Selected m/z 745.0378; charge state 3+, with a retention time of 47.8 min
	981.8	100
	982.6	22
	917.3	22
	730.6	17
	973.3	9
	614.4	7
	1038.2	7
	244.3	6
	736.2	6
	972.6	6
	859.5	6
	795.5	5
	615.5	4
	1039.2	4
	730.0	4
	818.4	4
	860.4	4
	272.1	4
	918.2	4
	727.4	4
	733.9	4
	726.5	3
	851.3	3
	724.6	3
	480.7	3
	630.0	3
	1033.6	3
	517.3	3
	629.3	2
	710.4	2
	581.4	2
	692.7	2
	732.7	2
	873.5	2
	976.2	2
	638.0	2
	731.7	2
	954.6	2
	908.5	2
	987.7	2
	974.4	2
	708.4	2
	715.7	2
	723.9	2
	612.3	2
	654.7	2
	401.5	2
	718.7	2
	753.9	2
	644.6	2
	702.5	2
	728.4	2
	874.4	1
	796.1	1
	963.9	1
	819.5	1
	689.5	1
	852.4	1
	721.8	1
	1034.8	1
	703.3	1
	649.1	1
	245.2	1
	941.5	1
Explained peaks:
818.4,y6
1033.6,y8 +SK
517.3,y8++
581.4,y9++ +K
638.0,y10++ +L
795.5,y13++ +VSE
859.5,y14++ +Q
917.3,y15++ +D
981.8,y16++ +E
1038.2,y17++ +L
272.1,b2 +(+57.02)-TL
973.3,y16-NH3++
244.3,a2
819.5,y6 13C
1034.8,y8 13C
Sequence: (+57.02)-TLEDQVSELKSKEEEQQR (leaning, 80%) or anything else (doubtful, 20%)

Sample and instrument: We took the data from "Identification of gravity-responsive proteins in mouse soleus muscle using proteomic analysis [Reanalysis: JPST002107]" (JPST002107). The biological material was derived from Mus musculus. Cleaved with trypsin. Precursors were fragmented using CID; instrument: LTQ Orbitrap Elite. Low-resolution MS/MS; allow 0.5 m/z on fragment masses.